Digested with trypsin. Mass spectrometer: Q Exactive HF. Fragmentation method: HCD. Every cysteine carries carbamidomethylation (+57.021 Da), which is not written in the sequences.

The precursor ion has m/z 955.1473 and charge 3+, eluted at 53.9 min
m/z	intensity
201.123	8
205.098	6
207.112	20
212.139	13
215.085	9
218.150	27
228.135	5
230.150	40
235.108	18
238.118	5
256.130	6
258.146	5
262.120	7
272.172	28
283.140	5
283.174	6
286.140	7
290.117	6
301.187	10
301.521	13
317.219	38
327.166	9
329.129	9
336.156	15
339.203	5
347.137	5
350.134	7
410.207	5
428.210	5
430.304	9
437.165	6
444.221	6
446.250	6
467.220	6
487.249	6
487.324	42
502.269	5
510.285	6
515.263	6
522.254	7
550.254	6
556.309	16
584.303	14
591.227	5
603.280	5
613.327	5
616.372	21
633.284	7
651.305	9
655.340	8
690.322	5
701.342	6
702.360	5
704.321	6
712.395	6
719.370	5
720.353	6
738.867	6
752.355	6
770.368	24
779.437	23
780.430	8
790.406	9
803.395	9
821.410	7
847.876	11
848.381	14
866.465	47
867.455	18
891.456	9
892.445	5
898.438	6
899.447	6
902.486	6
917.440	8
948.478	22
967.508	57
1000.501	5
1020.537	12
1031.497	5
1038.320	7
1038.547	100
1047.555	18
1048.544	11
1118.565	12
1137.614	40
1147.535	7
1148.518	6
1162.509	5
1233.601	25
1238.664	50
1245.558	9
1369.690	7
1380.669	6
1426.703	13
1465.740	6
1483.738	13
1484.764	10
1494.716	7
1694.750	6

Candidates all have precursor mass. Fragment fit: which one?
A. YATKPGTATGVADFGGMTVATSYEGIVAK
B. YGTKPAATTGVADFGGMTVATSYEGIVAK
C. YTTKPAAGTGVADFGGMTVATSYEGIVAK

Option A, YATKPGTATGVADFGGMTVATSYEGIVAK. Matching b and y ions: 25 for A, 22 for B and 22 for C.

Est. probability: 99%
Peak assignments:
- 218.150: y2
- 317.219: y3
- 430.304: y4
- 487.324: y5
- 616.372: y6
- 779.437: y7
- 866.465: y8
- 967.508: y9
- 1038.547: y10
- 1137.614: y11
- 1238.664: y12
- 1369.690: y13
- 1426.703: y14
- 1483.738: y15
- 235.108: b2
- 336.156: b3
- 719.370: b7
- 790.406: b8
- 891.456: b9
- 948.478: b10
- 1047.555: b11
- 1118.565: b12
- 1233.601: b13
- 1380.669: b14
- 1494.716: b16
- 201.123: y2-NH3
- 1020.537: y10-H2O
- 1465.740: y15-H2O
- 702.360: b7-NH3
- 515.263: b11-H2O++
- 738.867: b16-H2O++
- 207.112: a2
- 205.098: int(FG)
- 212.139: int(TK-H2O)
- 228.135: int(GVA)
- 230.150: int(TK)
- 238.118: int(PGT-H2O)
- 256.130: int(PGT)
- 258.146: int(TGV)
- 262.120: int(FGG)
- 283.174: int(KPG)
- 286.140: int(VAD)
- 290.117: int(GMT)
- 301.187: int(ATK)
- 327.166: int(PGTA)
- 347.137: int(GGMT)
- 350.134: int(YEG)
- 428.210: int(PGTAT)
- 437.165: int(SYEG)